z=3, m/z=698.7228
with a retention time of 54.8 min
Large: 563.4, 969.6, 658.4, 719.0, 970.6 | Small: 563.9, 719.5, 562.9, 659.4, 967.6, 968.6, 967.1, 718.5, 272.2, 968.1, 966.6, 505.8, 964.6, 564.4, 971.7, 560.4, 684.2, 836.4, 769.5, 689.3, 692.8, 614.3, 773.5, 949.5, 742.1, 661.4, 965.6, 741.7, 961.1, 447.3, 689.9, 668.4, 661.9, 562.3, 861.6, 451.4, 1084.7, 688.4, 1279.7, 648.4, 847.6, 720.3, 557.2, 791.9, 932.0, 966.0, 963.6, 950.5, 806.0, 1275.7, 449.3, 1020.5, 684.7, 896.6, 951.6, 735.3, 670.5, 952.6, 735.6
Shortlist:
  (tmtpro)-K(tmtpro)C(cam)LDPVDTPSPTR (high)
Mods: a TMTpro tag on the N-terminus, a TMTpro tag on K1 and carbamidomethylation on C2
Intensity explained: 65%
Bonds covered: 5 of 12
Termini: one end was not made by the enzyme
Explained peaks: 505.8 (b3++) | 563.4 (b4++) | 658.4 (y6) | 659.4 (y6 13C) | 692.8 (precursor-H2O+++) | 719.0 (b7++) | 769.5 (b8++) | 773.5 (y7) | 969.6 (y9) | 970.6 (y9 13C)

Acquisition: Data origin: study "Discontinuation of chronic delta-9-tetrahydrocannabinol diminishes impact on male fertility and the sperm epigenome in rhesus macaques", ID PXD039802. In terms of species, the sample is from Macaca mulatta. Conditions of this sample: run type: fraction series; material: seminal fluid; mixed conditions: pre-THC, moderate THC, heavy THC and post-discontinuation samples plus pooled reference. Protease: trypsin. Instrument: Orbitrap Fusion. Fragment m/z values are accurate only to about 0.5.